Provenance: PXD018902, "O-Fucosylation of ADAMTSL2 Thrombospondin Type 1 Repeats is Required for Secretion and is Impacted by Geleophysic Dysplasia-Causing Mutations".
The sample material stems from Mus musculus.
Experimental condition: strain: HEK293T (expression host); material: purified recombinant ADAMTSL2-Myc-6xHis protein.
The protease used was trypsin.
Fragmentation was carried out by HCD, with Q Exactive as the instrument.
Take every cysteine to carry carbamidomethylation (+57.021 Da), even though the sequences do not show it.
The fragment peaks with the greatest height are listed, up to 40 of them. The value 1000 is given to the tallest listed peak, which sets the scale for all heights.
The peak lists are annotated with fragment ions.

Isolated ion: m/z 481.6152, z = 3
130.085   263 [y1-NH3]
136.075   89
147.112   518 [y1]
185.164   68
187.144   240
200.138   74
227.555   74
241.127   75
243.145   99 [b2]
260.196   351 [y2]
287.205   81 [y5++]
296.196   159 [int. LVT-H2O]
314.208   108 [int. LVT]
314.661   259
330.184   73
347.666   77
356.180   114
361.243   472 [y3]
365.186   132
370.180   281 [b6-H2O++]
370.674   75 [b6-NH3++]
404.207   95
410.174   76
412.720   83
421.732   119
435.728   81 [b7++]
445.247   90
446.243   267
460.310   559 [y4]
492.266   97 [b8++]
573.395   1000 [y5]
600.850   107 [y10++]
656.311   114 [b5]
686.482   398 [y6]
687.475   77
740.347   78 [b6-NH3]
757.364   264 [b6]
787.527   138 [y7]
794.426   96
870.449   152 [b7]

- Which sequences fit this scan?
  1. NKHEFTILVTLK: 99%